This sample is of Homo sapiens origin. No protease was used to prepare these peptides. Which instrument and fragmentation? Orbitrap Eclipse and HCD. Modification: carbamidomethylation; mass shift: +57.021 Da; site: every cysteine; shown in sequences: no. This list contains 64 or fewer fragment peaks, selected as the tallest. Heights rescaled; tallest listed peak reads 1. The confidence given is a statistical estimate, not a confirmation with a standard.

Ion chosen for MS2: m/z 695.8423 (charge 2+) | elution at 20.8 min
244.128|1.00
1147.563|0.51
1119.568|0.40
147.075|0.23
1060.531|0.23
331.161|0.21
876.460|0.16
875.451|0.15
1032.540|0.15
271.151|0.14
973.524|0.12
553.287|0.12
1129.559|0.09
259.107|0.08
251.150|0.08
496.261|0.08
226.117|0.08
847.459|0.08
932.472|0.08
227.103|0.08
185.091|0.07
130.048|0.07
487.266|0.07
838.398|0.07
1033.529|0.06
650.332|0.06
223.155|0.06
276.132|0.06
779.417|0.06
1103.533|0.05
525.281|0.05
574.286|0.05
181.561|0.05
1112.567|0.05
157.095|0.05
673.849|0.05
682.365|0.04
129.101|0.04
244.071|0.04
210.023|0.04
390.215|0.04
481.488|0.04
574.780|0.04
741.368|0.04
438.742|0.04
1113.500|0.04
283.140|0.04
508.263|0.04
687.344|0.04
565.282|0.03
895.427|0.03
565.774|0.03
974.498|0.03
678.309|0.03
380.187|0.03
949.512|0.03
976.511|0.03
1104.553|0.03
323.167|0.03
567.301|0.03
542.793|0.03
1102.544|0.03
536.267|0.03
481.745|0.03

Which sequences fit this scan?
GGRPQGPPQGQSPQ
Conf.: secure

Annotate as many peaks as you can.
y1-17 = 130.048, y1 = 147.075, int. SP-28 = 157.095, int. SP = 185.091, y2-18 = 226.117, y2-17 = 227.103, y2 = 244.128, b3 = 271.151, int. PQG = 283.140, y3 = 331.161, b5 = 496.261, b6-17 = 536.267, b6 = 553.287, b12-18^2 = 565.282, b12-17^2 = 565.774, b12^2 = 574.286, b7 = 650.332, prec-17^2 = 687.344, y8 = 838.398, a9 = 847.459, b9 = 875.451, b9 isotope = 876.460, y9 = 895.427, b10 = 932.472, a11 = 1032.540, b11 = 1060.531, y11-18 = 1102.544, y11-17 = 1103.533, a12 = 1119.568, b12-18 = 1129.559, b12 = 1147.563

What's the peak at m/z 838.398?
You are looking at y8 at m/z 838.398, which corresponds to the last 8 residues (PPQGQSPQ), charge 1+.